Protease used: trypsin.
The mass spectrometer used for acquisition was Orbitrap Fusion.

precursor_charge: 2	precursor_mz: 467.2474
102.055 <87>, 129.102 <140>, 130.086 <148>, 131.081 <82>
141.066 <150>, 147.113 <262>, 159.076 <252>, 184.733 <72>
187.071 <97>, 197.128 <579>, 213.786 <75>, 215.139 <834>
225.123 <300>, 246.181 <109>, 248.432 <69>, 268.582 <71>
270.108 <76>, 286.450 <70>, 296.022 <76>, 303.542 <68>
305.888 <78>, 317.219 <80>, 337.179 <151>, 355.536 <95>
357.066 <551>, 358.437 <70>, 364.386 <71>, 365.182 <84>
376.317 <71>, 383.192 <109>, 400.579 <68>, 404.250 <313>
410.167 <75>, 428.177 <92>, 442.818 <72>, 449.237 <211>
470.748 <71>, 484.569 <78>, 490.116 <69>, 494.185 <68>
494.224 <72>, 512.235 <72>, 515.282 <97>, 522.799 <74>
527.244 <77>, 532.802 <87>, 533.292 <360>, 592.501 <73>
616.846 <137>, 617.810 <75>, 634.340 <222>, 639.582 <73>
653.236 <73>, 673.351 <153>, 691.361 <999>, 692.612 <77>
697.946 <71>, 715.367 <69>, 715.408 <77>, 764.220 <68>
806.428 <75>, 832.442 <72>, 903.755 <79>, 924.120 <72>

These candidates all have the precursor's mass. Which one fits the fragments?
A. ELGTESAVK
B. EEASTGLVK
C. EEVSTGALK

ELGTESAVK, listed as A.

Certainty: 99%
Peak annotations: 102.06 a1, 129.10 y1-H2O, 130.09 y1-NH3, 131.08 GT-CO internal, 141.07 GT-H2O internal, 147.11 y1, 159.08 GT internal, 215.14 a2, 225.12 b2-H2O, 246.18 y2, 317.22 y3, 337.18 y7-H2O²⁺, 383.19 b4-H2O, 404.25 y4, 512.24 b5-H2O, 515.28 y5-H2O, 533.29 y5, 634.34 y6, 673.35 y7-H2O, 691.36 y7